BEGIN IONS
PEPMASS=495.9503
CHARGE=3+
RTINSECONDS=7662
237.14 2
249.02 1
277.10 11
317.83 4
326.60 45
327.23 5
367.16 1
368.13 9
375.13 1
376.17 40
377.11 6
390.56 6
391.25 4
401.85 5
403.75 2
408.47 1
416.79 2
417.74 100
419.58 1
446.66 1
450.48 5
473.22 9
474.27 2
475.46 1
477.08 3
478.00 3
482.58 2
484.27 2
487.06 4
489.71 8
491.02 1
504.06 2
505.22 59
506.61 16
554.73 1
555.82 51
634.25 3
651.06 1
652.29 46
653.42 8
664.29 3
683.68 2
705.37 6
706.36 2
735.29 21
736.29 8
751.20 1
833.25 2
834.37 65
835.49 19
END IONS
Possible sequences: {"(+229.16)-FSAEAVFEK(+229.16)": "99%"}
PTMs: a TMT 6/10/11-plex tag on the N-terminus and a TMT 6/10/11-plex tag on K9; Mass error: +0.7 ppm; Backbone bonds with an ion: 5 of 8; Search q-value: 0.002; Protein: Exopolyphosphatase PRUNE1 (Prune1, Q8BIW1); Position in protein: 429-437
What each peak is:
326.60 → y3++
368.13 → b5++
376.17 → y1+
417.74 → b6++
505.22 → y2+
634.25 → y3-H2O+
652.29 → y3+
653.42 → y3+ isotope
664.29 → b4+
735.29 → b5+
736.29 → b5+ isotope
834.37 → b6+
835.49 → b6+ isotope

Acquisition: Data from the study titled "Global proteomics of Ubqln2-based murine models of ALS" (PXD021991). Species listed for the study: Homo sapiens and Mus musculus. Sample details: material: hippocampus; tmt channels: Ubqln2 knockout and wild type littermates mixed; method: TMT10-plex SPS-MS3, Orbitrap Fusion; fraction: 11. Enzyme used for proteolysis: trypsin. Fragment ions were generated by CID. Low-resolution MS/MS; allow 0.5 m/z on fragment masses.